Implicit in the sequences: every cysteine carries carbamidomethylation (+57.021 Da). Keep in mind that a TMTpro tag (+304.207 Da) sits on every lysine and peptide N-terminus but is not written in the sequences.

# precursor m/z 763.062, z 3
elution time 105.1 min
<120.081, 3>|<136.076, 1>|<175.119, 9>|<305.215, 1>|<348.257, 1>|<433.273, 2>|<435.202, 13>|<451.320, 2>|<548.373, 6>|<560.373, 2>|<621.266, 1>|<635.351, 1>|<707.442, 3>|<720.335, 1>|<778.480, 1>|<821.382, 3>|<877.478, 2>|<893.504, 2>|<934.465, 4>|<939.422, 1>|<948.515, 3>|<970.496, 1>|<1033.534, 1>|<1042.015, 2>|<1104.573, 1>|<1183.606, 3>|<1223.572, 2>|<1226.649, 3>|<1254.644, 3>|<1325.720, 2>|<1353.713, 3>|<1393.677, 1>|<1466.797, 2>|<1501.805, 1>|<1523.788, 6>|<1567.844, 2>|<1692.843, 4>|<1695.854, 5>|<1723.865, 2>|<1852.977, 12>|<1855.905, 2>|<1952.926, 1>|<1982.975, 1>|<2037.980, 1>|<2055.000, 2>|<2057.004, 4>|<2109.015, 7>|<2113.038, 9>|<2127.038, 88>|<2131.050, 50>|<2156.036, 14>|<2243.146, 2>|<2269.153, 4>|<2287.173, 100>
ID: QMAEIAVNAVLTVADMER, carrying a sodium ion in place of a proton (+21.982 Da) at an undetermined site
Probability correct: 0.90
Next best: none
Taxon: Rattus norvegicus
Measured neutral mass: 2286.164 Da
Explained peaks:
2287.17  prec
435.20  y3
1852.98  b15
175.12  y1
934.47  y8
1353.71  b10
1183.61  b8
1254.64  b9
821.38  y7
1226.65  a9
1567.84  b12
1466.80  b11
1723.87  y16
433.27  b1
1325.72  a10
720.34  y6
1033.53  y9
1104.57  y10
621.27  y5
635.35  b3
1501.81  y14
970.50  b6
305.22  intact tag

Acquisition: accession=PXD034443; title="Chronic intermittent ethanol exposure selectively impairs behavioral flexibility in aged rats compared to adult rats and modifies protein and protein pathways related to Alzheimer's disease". Sampled organism(s): Rattus norvegicus. Recorded for this sample: material: hippocampus; time: aged (70 weeks old at start); tmt mix: ethanol gavage and water gavage rats; fraction: 9. The proteins underwent trypsin digestion. Run on Q Exactive HF.